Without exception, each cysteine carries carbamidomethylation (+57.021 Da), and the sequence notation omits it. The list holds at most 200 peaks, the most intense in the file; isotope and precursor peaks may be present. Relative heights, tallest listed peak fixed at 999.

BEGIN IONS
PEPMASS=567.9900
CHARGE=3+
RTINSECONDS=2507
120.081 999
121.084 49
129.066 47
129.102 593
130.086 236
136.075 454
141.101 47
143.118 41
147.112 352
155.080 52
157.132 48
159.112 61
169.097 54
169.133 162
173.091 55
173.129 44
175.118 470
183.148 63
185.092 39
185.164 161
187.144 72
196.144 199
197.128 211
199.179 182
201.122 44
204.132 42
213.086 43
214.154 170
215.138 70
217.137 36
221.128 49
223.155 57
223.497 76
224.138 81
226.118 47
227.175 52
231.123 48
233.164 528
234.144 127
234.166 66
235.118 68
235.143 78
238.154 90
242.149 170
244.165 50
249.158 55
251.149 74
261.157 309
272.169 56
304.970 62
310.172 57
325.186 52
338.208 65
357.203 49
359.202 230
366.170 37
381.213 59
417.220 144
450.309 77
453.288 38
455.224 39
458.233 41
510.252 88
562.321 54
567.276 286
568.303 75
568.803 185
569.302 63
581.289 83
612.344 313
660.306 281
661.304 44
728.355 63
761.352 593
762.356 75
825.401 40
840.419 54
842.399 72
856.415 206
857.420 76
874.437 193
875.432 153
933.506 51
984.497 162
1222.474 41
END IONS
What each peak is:
mz,ion
175.12,y1
359.20,y3
612.34,y6
856.42,y8
242.15,b2
221.13,y4-NH3(2+)
224.14,b2-H2O
338.21,b3-NH3
450.31,b4-H2O
214.15,a2
562.32,prec-NH3(3+)
857.42,y8 isotope
Hits:
  QLILLHKEDGPVPSR, 90%
Chemical formula: C76H128N22O22
Calculated monoisotopic mass: 1700.9574 Da
Precursor mass error: -5.4 ppm
Explained intensity: 17%
Bond coverage: 5 of 14
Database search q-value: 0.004
Protein match: Patatin-like phospholipase domain-containing protein 7 (Pnpla7, A2AJ88)
Taxon: Mus musculus
Measured neutral mass: 1700.948 Da
Order not fixed by the main ion series: Q1-L2, I3-K7, E8-D9, G10-V12, P13-S14
Probably co-isolated: FLITGADQNR/2 at m/z 567.80, with b2 261.16, y3 417.22, y6 660.31, y7 761.35, y8 874.44

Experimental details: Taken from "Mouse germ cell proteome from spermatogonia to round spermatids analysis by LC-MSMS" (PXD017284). Organism: Mus musculus. Conditions of this sample: material: male germ cells; fraction: fraction 3. Protein cleavage by trypsin. Spectra were acquired by HCD fragmentation; the instrument was Q Exactive HF.